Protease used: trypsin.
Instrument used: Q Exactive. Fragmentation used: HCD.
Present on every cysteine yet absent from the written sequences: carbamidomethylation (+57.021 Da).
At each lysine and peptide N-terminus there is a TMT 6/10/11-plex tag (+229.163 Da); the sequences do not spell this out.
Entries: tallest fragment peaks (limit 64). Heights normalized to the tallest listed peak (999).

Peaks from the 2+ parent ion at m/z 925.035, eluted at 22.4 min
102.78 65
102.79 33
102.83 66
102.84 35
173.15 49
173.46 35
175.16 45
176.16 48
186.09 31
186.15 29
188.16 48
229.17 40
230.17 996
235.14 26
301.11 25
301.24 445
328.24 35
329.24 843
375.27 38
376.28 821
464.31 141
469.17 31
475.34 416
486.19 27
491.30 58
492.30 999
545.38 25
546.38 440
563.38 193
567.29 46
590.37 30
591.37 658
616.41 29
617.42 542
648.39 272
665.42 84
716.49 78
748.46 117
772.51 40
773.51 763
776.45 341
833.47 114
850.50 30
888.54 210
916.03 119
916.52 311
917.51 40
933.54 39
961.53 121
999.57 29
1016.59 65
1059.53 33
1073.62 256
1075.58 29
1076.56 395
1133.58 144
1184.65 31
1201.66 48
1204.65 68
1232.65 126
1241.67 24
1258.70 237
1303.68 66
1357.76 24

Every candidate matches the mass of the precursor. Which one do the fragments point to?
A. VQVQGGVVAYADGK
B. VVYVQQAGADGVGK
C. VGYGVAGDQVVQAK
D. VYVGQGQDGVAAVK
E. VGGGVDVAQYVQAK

Best fit: D

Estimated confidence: confident
Identified fragments: 492.30 -> b2; 230.17 -> whole tag; 329.24 -> b1; 376.28 -> y1; 773.51 -> y6; 591.37 -> b3; 617.42 -> y4; 301.24 -> a1; 546.38 -> y3; 475.34 -> y2; 1076.56 -> b8; 776.45 -> b5; 916.52 -> precursor-NH3²⁺; 648.39 -> b4; 1073.62 -> y9; 1258.70 -> y11; 888.54 -> y7; 563.38 -> a3; 1133.58 -> b9; 464.31 -> a2; 1232.65 -> b10; 961.53 -> b7; 916.03 -> precursor-H2O²⁺; 748.46 -> a5; 833.47 -> b6; 716.49 -> y5; 1204.65 -> a10; 1303.68 -> b11; 1016.59 -> y8; 1201.66 -> y10; 1059.53 -> b8-NH3; 1184.65 -> y10-NH3; 186.09 -> internal GQ; 999.57 -> y8-NH3; 301.11 -> internal GQD; 1241.67 -> y11-NH3; 1357.76 -> y12